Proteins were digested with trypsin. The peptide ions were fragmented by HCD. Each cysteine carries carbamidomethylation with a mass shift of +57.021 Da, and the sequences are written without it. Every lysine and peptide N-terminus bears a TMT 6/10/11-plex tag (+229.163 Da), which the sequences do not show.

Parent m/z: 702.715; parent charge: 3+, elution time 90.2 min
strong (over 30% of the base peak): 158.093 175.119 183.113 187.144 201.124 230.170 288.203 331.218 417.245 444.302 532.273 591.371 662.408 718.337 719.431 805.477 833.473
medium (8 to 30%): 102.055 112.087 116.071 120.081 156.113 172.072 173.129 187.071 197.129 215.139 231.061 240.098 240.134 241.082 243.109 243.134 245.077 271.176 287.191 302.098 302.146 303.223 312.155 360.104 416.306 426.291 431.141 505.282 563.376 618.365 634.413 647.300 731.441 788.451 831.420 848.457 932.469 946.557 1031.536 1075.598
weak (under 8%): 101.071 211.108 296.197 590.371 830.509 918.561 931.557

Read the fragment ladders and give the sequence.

A neutral mass of 2105.123 Da follows from the precursor at m/z 702.715 with charge 3+.

The y series goes from the C-terminus, and its starting value is water plus a proton (19.018):
y1 175.119: +156.101 = R
y2 288.203: +113.084 = L/I
y3 417.245: +129.042 = E
y4 532.273: +115.028 = D
y5 647.300: +115.027 = D
y6 718.337: +71.037 = A
y7 831.420: +113.083 = L/I
y8 932.469: +101.049 = T
y9 1031.536: +99.067 = V
Beyond the last y ion, up to the whole peptide (MH+): 1074.59 = an unread stretch

For the b series, read from the N-terminus and start from a proton (1.007):
b1 331.218: +330.211 = T with the terminal +229.16
b2 444.302: +113.084 = L/I
b3 591.371: +147.069 = F
b4 662.408: +71.037 = A
b5 719.431: +57.023 = G
b6 833.473: +114.042 = N
b7 946.557: +113.084 = L/I
b8 1075.598: +129.041 = E

Peptide: TLFAGNLEVTIADDELR | calculated mass: 2105.121 Da. Note that the steps do not separate L from I.

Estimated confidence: 0.99
Fragment matches: 102.055 imm. E, 112.087 imm. R-NH3, 120.081 imm. F, 158.093 y1-NH3, 172.072 int. GN, 173.129 int. VT-CO, 175.119 y1, 183.113 int. VT-H2O, 187.071 int. AD, 187.144 int. TI-CO, 197.129 int. TI-H2O, 201.124 int. VT, 215.139 int. TI, 230.170 tag ion, 231.061 int. DD, 243.109 int. AGN, 243.134 int. LE, 245.077 int. DE, 271.176 y2-NH3, 288.203 y2, 302.098 int. ADD, 303.223 a1, 331.218 b1, 360.104 int. DDE, 416.306 a2, 417.245 y3, 426.291 b2-H2O, 431.141 int. ADDE, 444.302 b2, 532.273 y4, 563.376 a3, 591.371 b3, 634.413 a4, 647.300 y5, 662.408 b4, 718.337 y6, 719.431 b5, 805.477 a6, 831.420 y7, 833.473 b6, 918.561 a7, 932.469 y8, 946.557 b7, 1031.536 y9, 1075.598 b8